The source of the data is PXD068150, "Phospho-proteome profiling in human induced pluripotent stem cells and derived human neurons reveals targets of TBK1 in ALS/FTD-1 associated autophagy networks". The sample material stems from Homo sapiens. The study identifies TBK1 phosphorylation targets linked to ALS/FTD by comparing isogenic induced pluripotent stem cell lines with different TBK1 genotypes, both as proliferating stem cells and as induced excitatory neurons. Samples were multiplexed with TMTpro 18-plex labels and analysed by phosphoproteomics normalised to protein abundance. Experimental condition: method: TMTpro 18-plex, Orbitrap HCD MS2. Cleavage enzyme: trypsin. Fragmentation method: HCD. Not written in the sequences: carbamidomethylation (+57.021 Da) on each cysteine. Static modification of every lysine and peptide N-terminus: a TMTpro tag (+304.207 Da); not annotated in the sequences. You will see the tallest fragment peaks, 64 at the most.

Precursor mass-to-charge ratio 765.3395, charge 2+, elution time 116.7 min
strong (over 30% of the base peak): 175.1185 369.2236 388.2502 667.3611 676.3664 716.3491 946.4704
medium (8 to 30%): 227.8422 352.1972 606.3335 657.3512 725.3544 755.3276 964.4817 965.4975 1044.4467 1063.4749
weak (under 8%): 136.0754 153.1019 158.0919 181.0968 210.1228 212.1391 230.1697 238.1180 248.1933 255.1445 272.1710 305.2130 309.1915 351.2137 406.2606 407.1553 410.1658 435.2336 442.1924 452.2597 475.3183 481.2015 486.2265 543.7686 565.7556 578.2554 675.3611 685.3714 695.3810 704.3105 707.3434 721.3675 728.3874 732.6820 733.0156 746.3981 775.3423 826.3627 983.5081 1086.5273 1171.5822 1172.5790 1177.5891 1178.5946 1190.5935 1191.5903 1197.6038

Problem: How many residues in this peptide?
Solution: 11 residues in total.

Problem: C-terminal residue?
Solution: R, that is, arginine.

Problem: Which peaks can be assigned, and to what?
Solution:
y(1)+	175.1185
y(2)+	272.1710
y(3)+	369.2236
y(6)+	704.3105
y(7)+	775.3423
y(10)+	1044.4467
b(1)+	486.2265
b(4)+	755.3276
b(5)+	826.3627
y(1)-NH3+	158.0919
y(2)-NH3+	255.1445
y(3)-H2O+	351.2137
y(3)-NH3+	352.1972
y(4)-H3PO4+	452.2597
y(6)-H3PO4+	606.3335
y(10)-H3PO4+	946.4704
b(4)-H3PO4+	657.3512
b(5)-H3PO4+	728.3874
b(8)-H3PO4+	1063.4749
precursor-H3PO4++	716.3491
intact tag	305.2130

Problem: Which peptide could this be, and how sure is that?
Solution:
1. T[Phospho]PGDAPGT[Phospho]PPR	near certain

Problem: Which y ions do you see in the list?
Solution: y1, y2, y3, y6, y7 and y10.

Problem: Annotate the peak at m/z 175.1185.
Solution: At m/z 175.1185: y(1)+, corresponding to the last residue (R), charge 1+.

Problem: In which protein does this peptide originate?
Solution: Undifferentiated embryonic cell transcription factor 1 (UTF1, Q5T230), residues 28 to 38.